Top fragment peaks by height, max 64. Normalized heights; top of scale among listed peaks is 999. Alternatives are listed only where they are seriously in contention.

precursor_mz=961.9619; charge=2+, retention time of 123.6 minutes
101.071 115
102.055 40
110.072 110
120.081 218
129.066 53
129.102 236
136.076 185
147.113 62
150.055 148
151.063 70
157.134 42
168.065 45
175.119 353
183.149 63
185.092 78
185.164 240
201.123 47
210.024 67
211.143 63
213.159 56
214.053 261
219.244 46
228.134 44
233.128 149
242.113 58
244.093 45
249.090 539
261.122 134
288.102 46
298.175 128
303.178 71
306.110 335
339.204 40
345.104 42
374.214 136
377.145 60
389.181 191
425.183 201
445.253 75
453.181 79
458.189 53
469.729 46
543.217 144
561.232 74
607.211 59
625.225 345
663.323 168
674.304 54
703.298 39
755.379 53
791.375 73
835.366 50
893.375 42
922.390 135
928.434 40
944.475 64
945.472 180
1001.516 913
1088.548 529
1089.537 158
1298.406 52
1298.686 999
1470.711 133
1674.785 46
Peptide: TM[Oxidation]GFGDPLSPLQSMAAQR - confident
Modified residues: oxidation on M2; Error: +3.4 ppm; Share of listed intensity explained: 68%; From protein: Poly(U)-binding-splicing factor PUF60 (PUF60, Q9UHX1); Protein positions: 104-121; Order taken from the database: T1-M2, G5-D6, P7-L8, P10-L11, S13-M14
Peak labels: y12 (1298.69) | y9 (1001.52) | b2 (249.09) | y10 (1088.55) | y1 (175.12) | b6 (625.23) | b3 (306.11) | immonium F (120.08) | a4 (425.18) | b4-CH4SO (389.18) | y6 (663.32) | y3 (374.21) | b9 (922.39) | y14 (1470.71) | internal PLS (298.18) | immonium Q (101.07) | b4 (453.18) | b2-CH4SO (185.09) | y4 (445.25) | b6-CH4SO (561.23) | y7 (791.38) | y2 (303.18) | internal PL-CO (183.15) | internal PL (211.14) | internal GFGD (377.15) | b6-H2O (607.21) | b3-CH4SO (242.11) | b8 (835.37) | internal LS (201.12) | b3-H2O (288.10) | internal PLQ (339.20)

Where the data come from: The sample material stems from Homo sapiens. MS/MS fragmentation: HCD.